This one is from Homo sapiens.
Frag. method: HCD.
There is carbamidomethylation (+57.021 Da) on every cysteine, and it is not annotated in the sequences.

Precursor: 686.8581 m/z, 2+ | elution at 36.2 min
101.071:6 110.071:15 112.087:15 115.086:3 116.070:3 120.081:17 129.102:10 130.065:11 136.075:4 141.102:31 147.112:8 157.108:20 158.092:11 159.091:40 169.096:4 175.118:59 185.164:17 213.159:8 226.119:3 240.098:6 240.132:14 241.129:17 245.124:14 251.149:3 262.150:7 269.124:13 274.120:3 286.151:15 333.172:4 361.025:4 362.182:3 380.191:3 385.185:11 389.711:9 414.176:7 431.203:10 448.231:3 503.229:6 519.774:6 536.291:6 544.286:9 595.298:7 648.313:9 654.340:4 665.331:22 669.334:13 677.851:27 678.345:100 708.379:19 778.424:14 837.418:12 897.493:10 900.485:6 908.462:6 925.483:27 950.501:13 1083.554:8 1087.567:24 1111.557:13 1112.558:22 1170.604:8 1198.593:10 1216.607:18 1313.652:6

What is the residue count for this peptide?
Number of residues: 10.

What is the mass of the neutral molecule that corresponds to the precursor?
1371.702 Da. Working: subtract the proton mass 1.00728 from the m/z, then multiply by 2.

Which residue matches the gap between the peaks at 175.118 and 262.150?
For a gap of 87.032, the match is serine (S), with residue mass 87.032.

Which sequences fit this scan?
[Carbamyl]-LEHLELFWSR
Reliability: high, 90%

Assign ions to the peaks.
{"175.12": "y1", "262.15": "y2", "448.23": "y3", "595.30": "y4", "708.38": "y5", "837.42": "y6", "950.50": "y7", "1087.57": "y8", "544.29": "y8^2", "1216.61": "y9", "536.29": "b4", "665.33": "b5", "333.17": "b5^2", "778.42": "b6", "389.71": "b6^2", "925.48": "b7", "1111.56": "b8", "1198.59": "b9", "157.11": "y1-H2O", "158.09": "y1-NH3", "245.12": "y2-NH3", "431.20": "y3-NH3", "129.10": "a1", "1083.55": "a8", "677.85": "prec-H2O^2", "678.35": "prec-NH3^2", "251.15": "internal-HL", "274.12": "internal-WS", "362.18": "internal-EHL-H2O", "380.19": "internal-EHL", "110.07": "imm(H)", "112.09": "imm(R-NH3)", "120.08": "imm(F)", "159.09": "imm(W)"}

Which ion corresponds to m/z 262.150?
That peak, m/z 262.150, is y2: the last 2 residues (SR), charge 1+.

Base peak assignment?
Peak m/z 678.345 -> prec-NH3^2: the whole peptide after loss of ammonia.